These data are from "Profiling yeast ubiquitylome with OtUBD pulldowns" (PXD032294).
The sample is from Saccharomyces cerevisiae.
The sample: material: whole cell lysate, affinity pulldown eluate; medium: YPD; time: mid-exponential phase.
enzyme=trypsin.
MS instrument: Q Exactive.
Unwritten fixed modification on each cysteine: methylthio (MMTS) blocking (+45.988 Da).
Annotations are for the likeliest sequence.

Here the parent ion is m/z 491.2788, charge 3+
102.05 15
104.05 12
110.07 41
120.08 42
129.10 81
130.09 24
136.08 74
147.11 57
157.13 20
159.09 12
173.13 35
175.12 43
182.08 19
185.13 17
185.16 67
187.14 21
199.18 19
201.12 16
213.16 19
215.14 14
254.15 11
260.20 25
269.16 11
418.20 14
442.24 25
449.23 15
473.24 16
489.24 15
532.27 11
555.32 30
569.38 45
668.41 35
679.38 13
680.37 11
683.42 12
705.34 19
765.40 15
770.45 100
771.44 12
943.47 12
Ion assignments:
y1-H2O: 129.10
y1-NH3: 130.09
y1: 147.11
b5-H2O(2+): 269.16
b4: 442.24
y5: 449.23
b5: 555.32
b6: 668.41
Hits:
- RIGDILVNAATGSGK (highly likely, 90%)
Modified residues: none | Chemical formula: C62H110N20O21 | Monoisotopic mass: 1470.8154 Da | Precursor error: -0.6 ppm | Protein: ATP-dependent RNA helicase DBP6 (DBP6, P53734) | Protein positions: 226-240 | Species: Saccharomyces cerevisiae | Observed mass: 1470.815 Da